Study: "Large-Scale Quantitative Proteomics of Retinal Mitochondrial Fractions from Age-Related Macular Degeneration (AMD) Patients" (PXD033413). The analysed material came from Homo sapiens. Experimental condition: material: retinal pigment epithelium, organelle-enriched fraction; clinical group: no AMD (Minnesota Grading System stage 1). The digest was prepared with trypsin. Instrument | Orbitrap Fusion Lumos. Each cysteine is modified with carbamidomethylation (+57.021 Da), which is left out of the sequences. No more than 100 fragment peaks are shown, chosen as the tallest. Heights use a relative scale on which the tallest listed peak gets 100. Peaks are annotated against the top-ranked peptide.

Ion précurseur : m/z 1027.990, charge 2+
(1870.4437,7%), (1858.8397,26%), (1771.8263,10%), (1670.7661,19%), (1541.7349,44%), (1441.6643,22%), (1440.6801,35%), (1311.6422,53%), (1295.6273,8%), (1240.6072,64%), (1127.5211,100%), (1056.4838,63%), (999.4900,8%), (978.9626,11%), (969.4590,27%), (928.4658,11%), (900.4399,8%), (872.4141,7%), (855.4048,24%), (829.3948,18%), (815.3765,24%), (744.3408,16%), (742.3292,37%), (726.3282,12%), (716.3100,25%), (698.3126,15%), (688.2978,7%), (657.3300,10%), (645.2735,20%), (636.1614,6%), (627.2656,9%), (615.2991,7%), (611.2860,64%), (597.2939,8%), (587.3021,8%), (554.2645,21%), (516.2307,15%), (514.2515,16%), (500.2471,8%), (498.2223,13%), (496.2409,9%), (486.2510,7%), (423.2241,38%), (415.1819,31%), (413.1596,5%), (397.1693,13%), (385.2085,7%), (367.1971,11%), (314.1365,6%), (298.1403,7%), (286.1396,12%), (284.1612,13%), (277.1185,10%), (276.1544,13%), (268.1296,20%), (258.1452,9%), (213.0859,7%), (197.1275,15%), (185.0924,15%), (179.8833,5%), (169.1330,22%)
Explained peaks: y2 +EK 276.1544; y3 +F 423.2241; y4 +M 554.2645; y5 +G 611.2860; y6 +M 742.3292; y7 +L 855.4048; y8 +N 969.4590; y9 +S 1056.4838; y10 +A 1127.5211; y11 +L 1240.6072; y12 +A 1311.6422; y13 +E 1440.6801; y14 +T 1541.7349; y15 +E 1670.7661; y16 +T 1771.8263; y17 +S 1858.8397; b2 +VP 197.1275; b3 +S 284.1612; b4 +T 385.2085; b5 +E 514.2515; b6 +T 615.2991; b7 +E 744.3408; b8 +A 815.3765; b9 +L 928.4658; b10 +A 999.4900; y2-H2O 258.1452; b4-H2O 367.1971; b5-H2O 496.2409; b6-H2O 597.2939; b7-H2O 726.3282; a2 169.1330; a6 587.3021; int. PS 185.0924; int. PST-H2O 268.1296; int. FE 277.1185; int. PST 286.1396; int. PSTE 415.1819; int. PSTET 516.2307; int. PSTETE 645.2735
Sequence: VPSTETEALASNLMGMFEK, probability 99%
Modified residues: none | Chemical formula: C88H143N21O31S2 | Theoretical neutral mass: 2053.9700 Da | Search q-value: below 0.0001 | Neutral mass: 2053.965 Da | Order not shown by the fragments: V1-P2, E18-K19